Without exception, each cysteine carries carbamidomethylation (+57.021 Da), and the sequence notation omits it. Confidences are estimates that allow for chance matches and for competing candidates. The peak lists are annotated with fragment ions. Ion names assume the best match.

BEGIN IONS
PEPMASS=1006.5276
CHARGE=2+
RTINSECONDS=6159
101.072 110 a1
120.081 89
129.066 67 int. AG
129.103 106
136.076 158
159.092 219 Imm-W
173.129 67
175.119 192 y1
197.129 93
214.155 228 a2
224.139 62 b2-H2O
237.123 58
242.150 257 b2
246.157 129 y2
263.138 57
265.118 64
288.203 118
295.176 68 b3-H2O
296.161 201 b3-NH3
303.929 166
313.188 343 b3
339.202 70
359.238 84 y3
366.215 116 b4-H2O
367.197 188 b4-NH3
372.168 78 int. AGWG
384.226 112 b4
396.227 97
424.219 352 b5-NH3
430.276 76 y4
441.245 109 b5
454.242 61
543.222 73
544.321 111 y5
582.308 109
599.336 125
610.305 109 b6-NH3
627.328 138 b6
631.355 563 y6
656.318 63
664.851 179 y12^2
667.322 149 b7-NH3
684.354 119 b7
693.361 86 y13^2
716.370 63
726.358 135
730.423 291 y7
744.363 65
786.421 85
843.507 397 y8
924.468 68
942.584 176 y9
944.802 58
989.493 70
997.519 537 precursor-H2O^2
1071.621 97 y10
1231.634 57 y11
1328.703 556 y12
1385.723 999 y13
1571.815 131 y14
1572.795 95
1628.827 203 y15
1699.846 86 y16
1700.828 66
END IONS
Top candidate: QLAAGWGPCEVLVSNALAR, confident
Calculated monoisotopic mass: 2011.0309 Da | Error: +4.8 ppm | Intensity explained: 78% | Bonds covered: 17 of 18 | Protein match: Lysosomal alpha-mannosidase (Man2b1, O09159) | Residues: 464-482 | Neutral mass: 2011.041 Da

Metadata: The biological source of the sample is Mus musculus. Conditions of this sample: genotype: wild type; health: healthy. The protein sample was treated with trypsin for digestion. Tandem mass spectra were obtained on Q Exactive HF-X by means of HCD fragmentation.